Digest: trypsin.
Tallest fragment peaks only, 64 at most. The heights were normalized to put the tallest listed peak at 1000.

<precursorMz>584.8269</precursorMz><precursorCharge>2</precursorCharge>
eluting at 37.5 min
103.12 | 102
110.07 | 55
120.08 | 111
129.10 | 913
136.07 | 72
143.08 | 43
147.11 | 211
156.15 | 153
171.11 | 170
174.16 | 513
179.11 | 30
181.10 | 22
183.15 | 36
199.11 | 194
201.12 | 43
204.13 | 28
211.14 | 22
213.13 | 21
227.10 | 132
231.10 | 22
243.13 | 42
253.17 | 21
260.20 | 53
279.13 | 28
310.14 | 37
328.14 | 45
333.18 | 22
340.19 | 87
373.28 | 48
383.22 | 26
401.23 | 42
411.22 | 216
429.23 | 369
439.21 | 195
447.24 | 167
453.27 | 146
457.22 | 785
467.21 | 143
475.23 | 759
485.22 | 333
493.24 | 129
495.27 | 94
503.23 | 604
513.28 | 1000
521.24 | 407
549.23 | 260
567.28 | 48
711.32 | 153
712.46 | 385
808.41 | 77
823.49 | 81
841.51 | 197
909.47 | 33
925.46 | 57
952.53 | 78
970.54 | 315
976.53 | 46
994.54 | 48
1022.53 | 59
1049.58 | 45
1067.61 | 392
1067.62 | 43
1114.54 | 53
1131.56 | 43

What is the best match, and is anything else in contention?
TPEEPIELIK
Confidence: 0.90
Other contenders: TPEEPLELIK, 0.10

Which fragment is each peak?
y2 = 260.20, y3 = 373.28, y6 = 712.46, y7 = 841.51, y8 = 970.54, y9 = 1067.61, b8 = 909.47, b9 = 1022.53, y1-H2O = 129.10, y7-H2O = 823.49, y8-H2O = 952.53, y9-H2O = 1049.58, b2-H2O = 181.10, b3-H2O = 310.14, a2 = 171.11

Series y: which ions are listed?
y2, y3, y6, y7, y8 and y9.